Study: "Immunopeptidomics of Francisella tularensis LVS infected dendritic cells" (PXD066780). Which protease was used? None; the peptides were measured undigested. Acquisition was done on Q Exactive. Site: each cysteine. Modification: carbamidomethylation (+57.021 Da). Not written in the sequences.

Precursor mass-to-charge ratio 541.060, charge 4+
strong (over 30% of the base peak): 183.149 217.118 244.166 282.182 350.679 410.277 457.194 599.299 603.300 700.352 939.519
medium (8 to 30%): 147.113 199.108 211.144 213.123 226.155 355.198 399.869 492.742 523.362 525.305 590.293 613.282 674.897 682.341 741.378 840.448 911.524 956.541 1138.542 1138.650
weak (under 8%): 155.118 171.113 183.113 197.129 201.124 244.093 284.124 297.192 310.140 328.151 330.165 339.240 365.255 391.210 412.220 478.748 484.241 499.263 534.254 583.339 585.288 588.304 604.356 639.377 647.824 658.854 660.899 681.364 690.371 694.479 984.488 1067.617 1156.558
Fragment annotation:
y1 147.113
y2 244.166
y5 603.300
y6 700.352
y6^2+ 350.679
b2 226.155
b3 297.192
b4 412.220
b5 525.305
b7 741.378
b8 840.448
b9 939.519
b10 1067.617
b12^2+ 639.377
b13^2+ 674.897
y3-H2O 355.198
y4-H2O 484.241
y5-H2O 585.288
y6-H2O 682.341
a9 911.524
int. PT-CO 171.113
int. PI-CO 183.149
int. PT 199.108
int. PI 211.144
int. PIA 282.182
int. PAD 284.124
int. PTE-H2O 310.140
int. PTE 328.151
int. DIT 330.165
int. KPI 339.240
int. KPIA 410.277
int. PTEE 457.194
int. PADITD 613.282
Peptide call: KPADITDVVKPIALPTEEPK, 99%
Calculated mass: 2160.2042 Da
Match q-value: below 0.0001
Precursor neutral mass: 2160.211 Da